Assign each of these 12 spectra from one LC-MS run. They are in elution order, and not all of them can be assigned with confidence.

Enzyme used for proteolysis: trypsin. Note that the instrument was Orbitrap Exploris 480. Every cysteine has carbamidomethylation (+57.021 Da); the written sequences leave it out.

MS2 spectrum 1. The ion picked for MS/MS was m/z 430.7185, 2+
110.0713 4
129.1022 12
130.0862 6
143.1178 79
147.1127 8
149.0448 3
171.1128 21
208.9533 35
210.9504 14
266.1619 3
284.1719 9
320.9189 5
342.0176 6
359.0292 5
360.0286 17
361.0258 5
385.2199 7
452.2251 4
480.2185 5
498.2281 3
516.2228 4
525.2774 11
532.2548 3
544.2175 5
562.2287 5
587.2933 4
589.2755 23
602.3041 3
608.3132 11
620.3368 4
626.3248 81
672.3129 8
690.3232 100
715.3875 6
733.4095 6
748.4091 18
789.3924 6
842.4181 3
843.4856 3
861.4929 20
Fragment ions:
147.1127 → y1+ +K
284.1719 → y2+ +H
385.2199 → y3+ +T
532.2548 → y4+ +M[Oxidation]
589.2755 → y5+ +G
690.3232 → y6+ +T
789.3924 → y7+ +V
171.1128 → b2+ +AV
129.1022 → y1-H2O+
130.0862 → y1-NH3+
266.1619 → y2-H2O+
525.2774 → y5-CH4SO+
626.3248 → y6-CH4SO+
672.3129 → y6-H2O+
143.1178 → a2+
110.0713 → imm(H)
Putative peptide: AVTGM[Oxidation]THK (99%)
Mods: oxidation on M5
Explained intensity: 66%
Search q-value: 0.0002
Observed mass: 859.422 Da

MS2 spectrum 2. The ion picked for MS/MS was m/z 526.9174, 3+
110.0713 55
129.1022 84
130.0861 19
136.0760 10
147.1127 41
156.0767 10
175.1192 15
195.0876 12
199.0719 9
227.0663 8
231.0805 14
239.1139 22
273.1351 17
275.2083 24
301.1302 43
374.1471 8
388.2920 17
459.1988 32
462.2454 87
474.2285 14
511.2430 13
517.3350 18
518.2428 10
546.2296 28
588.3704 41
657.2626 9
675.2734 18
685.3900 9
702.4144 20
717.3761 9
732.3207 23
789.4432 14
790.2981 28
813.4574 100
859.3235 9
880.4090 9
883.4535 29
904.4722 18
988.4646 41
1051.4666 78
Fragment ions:
147.1127 → y1+ +K
275.2083 → y2+ +K
388.2920 → y3+ +I
517.3350 → y4+ +E
588.3704 → y5+ +A
702.4144 → y6+ +N
789.4432 → y7+ +S
904.4722 → y8+ +D
301.1302 → b2+ +HY
459.1988 → b4+ +SA
546.2296 → b5+ +S
675.2734 → b6+ +E
790.2981 → b7+ +D
129.1022 → y1-H2O+
130.0861 → y1-NH3+
685.3900 → y6-NH3+
657.2626 → b6-H2O+
859.3235 → b8-H2O+
273.1351 → a2+
110.0713 → imm(H)
136.0760 → imm(Y)
Putative peptide: HYSASEDSNAEIKK (99%)
Mods: none
Explained intensity: 52%
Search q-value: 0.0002
Observed mass: 1577.730 Da

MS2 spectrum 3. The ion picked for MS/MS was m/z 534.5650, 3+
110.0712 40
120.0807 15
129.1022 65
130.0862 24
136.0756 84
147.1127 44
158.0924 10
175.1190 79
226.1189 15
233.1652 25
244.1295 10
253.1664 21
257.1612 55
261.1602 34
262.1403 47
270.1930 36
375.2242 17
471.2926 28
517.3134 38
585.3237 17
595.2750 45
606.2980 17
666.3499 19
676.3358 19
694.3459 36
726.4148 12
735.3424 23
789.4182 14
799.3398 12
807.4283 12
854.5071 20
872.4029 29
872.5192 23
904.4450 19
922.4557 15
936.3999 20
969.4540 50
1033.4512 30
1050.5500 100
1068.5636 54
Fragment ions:
175.1190 → y1+ +R
799.3398 → y7+
936.3999 → y8+ +H
1033.4512 → y9+ +P
158.0924 → y1-NH3+
606.2980 → y6-CH4SO+
735.3424 → y7-CH4SO+
872.4029 → y8-CH4SO+
969.4540 → y9-CH4SO+
110.0712 → imm(H)
120.0807 → imm(F)
136.0756 → imm(Y)
Putative peptide: YNQYPHEFSGGM[Oxidation]R (70%) / none of these (30%)
Observed mass: 1600.673 Da

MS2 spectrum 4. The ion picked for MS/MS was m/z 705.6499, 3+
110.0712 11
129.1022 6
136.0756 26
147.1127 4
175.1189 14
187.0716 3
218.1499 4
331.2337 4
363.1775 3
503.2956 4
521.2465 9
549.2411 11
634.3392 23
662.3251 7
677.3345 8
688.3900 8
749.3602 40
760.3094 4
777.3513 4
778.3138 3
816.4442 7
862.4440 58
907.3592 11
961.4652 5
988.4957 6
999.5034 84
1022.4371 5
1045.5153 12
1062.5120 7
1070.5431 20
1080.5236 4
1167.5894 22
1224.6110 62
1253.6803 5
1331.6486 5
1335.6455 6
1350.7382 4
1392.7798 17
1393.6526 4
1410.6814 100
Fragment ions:
147.1127 → y1+ +K
218.1499 → y2+ +A
331.2337 → y3+ +I
688.3900 → y6+ +DEI
816.4442 → y8+ +GA
988.4957 → y10+ +GD
1045.5153 → y11+ +G
778.3138 → b7+
907.3592 → b8+ +E
129.1022 → y1-H2O+
760.3094 → b7-H2O+
110.0712 → imm(H)
136.0756 → imm(Y)
Putative peptide: THMGYTSEYGGDGADEIIAK (90%)
Mods: none
Explained intensity: 16%
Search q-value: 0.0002
Observed mass: 2113.928 Da

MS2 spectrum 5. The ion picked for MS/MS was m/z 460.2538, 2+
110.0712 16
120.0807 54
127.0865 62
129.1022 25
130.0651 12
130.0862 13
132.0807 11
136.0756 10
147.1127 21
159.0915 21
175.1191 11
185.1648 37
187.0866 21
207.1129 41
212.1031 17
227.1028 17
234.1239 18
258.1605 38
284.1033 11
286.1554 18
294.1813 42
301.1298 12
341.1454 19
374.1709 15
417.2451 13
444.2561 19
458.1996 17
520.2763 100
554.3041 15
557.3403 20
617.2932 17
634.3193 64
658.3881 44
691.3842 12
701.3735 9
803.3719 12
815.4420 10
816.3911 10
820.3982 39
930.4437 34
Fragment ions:
175.1191 → y1+ +R
444.2561 → y4+ +TAP
557.3403 → y5+ +L
658.3881 → y6+ +T
234.1239 → a2+
120.0807 → imm(F)
Putative peptide: NFTLTAPR (85%) / none of these (15%)
Mods: none
Explained intensity: 17%
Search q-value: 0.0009
Observed mass: 918.493 Da

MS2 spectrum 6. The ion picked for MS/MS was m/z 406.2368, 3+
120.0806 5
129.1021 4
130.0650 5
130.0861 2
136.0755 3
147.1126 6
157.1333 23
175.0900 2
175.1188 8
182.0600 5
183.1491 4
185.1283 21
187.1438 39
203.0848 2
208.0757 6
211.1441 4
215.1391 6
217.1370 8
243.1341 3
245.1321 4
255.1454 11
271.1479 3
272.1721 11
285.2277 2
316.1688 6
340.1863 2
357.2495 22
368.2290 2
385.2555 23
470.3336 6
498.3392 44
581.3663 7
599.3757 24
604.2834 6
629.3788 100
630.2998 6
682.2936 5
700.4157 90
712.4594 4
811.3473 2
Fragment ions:
175.1188 → y1+ +R
272.1721 → y2+ +P
385.2555 → y3+ +L
498.3392 → y4+ +I
629.3788 → y5+ +M
255.1454 → y2-NH3+
368.2290 → y3-NH3+
Putative peptide: ASKAATGMILPR at M+1 (80%) / none of these (20%)
Observed mass: 1215.689 Da (M+1 peak)

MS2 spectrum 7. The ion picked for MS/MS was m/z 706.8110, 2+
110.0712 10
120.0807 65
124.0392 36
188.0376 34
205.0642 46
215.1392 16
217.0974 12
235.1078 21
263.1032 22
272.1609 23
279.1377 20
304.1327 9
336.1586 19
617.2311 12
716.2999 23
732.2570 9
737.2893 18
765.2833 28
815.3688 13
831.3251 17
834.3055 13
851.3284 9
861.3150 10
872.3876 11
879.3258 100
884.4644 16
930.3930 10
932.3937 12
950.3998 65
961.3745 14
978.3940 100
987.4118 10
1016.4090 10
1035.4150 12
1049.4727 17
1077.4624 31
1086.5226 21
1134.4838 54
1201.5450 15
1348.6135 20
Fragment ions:
279.1377 → y2+ +M[Oxidation]L
336.1586 → y3+ +G
263.1032 → b2+ +FD
765.2833 → b6+
879.3258 → b7+ +N
978.3940 → b8+ +V
1077.4624 → b9+ +V
1134.4838 → b10+ +G
215.1392 → y2-CH4SO+
272.1609 → y3-CH4SO+
884.4644 → y8-CH4SO+
1086.5226 → y10-CH4SO+
1201.5450 → y11-CH4SO+
861.3150 → b7-H2O+
961.3745 → b8-NH3+
235.1078 → a2+
737.2893 → a6+
851.3284 → a7+
950.3998 → a8+
1049.4727 → a9+
205.0642 → internal GM[Oxidation]
304.1327 → internal VGM[Oxidation]
110.0712 → imm(H)
120.0807 → imm(F)
Putative peptide: FDSDYHNVVGM[Oxidation]L (99%)
Mods: oxidation on M11
Explained intensity: 75%
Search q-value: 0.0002
Observed mass: 1411.607 Da

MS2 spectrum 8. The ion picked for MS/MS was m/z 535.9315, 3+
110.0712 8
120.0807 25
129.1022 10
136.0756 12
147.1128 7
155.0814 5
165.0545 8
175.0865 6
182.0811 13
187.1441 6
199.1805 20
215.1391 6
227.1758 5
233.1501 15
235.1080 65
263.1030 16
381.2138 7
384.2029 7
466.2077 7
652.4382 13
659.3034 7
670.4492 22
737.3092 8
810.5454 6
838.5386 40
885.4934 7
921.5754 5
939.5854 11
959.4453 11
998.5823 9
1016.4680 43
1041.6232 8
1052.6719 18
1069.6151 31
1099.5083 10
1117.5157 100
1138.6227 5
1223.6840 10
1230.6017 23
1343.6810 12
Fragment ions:
147.1128 → y1+ +K
381.2138 → y3+ +FS
659.3034 → y5+ +YD
959.4453 → y8+ +GDK
1016.4680 → y9+ +G
1117.5157 → y10+ +T
1230.6017 → y11+ +I
1343.6810 → y12+ +L
263.1030 → b2+ +DF
129.1022 → y1-H2O+
1099.5083 → y10-H2O+
235.1080 → a2+
187.1441 → internal IT-CO
199.1805 → internal LI-CO
215.1391 → internal IT
227.1758 → internal LI
120.0807 → imm(F)
136.0756 → imm(Y)
Putative peptide: DFLITGGDKYDFSK (99%)
Mods: none
Explained intensity: 59%
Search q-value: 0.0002
Observed mass: 1604.773 Da

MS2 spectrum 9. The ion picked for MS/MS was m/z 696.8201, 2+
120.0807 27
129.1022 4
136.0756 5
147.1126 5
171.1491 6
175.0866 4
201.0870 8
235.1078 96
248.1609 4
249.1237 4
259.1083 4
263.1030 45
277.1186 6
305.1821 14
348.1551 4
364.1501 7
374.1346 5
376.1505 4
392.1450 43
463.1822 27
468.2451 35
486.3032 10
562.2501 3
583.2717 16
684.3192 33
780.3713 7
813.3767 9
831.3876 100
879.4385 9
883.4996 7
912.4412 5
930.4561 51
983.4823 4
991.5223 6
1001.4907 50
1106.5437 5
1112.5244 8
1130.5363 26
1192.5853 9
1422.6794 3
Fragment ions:
147.1126 → y1+ +K
248.1609 → y2+ +T
305.1821 → y3+ +G
468.2451 → y4+ +Y
583.2717 → y5+ +D
684.3192 → y6+ +T
831.3876 → y7+ +F
930.4561 → y8+ +V
1001.4907 → y9+ +A
1130.5363 → y10+ +E
263.1030 → b2+ +DF
392.1450 → b3+ +E
463.1822 → b4+ +A
562.2501 → b5+ +V
129.1022 → y1-H2O+
813.3767 → y7-H2O+
912.4412 → y8-H2O+
983.4823 → y9-H2O+
1112.5244 → y10-H2O+
374.1346 → b3-H2O+
235.1078 → a2+
364.1501 → a3+
201.0870 → internal EA
249.1237 → internal FT
259.1083 → internal FE-H2O
277.1186 → internal FE
348.1551 → internal FEA
120.0807 → imm(F)
136.0756 → imm(Y)
Putative peptide: DFEAVFTDYGTK (99%)
Mods: none
Explained intensity: 90%
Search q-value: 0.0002
Observed mass: 1391.626 Da

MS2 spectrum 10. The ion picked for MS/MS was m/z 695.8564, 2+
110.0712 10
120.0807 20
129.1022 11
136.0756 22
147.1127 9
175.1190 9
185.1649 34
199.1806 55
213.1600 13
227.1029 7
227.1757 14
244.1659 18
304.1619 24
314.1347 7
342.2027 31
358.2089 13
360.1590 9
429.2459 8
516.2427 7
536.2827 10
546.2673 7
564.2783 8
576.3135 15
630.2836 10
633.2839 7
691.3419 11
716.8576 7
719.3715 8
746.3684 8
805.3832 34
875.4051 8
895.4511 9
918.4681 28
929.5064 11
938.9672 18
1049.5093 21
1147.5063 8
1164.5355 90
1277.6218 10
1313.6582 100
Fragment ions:
147.1127 → y1+ +K
244.1659 → y2+ +P
358.2089 → y3+ +N
429.2459 → y4+ +A
576.3135 → y5+ +F
691.3419 → y6+ +D
805.3832 → y7+ +N
918.4681 → y8+ +L
1049.5093 → y9+ +M
1164.5355 → y10+ +D
1277.6218 → y11+ +I
227.1757 → b2+ +II
342.2027 → b3+ +D
129.1022 → y1-H2O+
1147.5063 → y10-NH3+
199.1806 → a2+
360.1590 → internal IDM
120.0807 → imm(F)
Putative peptide: IIDMLNDFANPK (99%)
Mods: none
Explained intensity: 54%
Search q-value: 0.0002
Observed mass: 1389.698 Da

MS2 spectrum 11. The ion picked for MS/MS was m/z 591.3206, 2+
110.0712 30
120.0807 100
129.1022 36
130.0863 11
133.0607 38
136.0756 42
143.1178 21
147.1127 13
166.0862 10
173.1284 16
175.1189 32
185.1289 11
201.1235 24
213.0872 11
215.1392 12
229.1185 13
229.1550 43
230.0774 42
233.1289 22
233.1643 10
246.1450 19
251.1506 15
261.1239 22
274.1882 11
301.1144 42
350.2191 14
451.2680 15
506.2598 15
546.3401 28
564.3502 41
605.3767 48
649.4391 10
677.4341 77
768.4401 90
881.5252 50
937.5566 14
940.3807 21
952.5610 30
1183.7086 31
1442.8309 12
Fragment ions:
175.1189 → y1+ +R
605.3767 → y5+
768.4401 → y6+ +Y
881.5252 → y7+ +L
952.5610 → y8+ +A
230.0774 → b2+ +ND
301.1144 → b3+ +A
185.1289 → internal AL
120.0807 → imm(F)
136.0756 → imm(Y)
Putative peptide: NDALYGILFR (99%)
Mods: none
Explained intensity: 43%
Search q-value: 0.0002
Observed mass: 1180.627 Da

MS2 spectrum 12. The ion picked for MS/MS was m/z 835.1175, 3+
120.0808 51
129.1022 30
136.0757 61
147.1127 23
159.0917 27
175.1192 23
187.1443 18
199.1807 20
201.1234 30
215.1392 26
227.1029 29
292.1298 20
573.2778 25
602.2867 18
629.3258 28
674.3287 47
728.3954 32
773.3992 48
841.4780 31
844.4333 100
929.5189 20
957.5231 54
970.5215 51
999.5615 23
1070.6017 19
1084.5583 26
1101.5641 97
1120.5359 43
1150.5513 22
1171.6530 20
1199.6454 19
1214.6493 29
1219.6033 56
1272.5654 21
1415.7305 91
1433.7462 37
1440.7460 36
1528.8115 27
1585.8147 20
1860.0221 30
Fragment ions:
147.1127 → y1+ +K
573.2778 → y5+
674.3287 → y6+ +T
773.3992 → y7+ +V
844.4333 → y8+ +A
957.5231 → y9+ +L
1070.6017 → y10+ +L
1171.6530 → y11+ +T
1860.0221 → y18+
1120.5359 → b12+
1219.6033 → b13+ +V
1433.7462 → b15+ +LT
129.1022 → y1-H2O+
1199.6454 → y24-H2O++
1415.7305 → b15-H2O+
1528.8115 → b16-H2O+
187.1443 → internal TL-CO
201.1234 → internal VT
215.1392 → internal TL
Putative peptide: SGGLDTLPHNGAVLTLLAVTGMTHK (90%)
Mods: none
Explained intensity: 52%
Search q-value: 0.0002
Observed mass: 2502.331 Da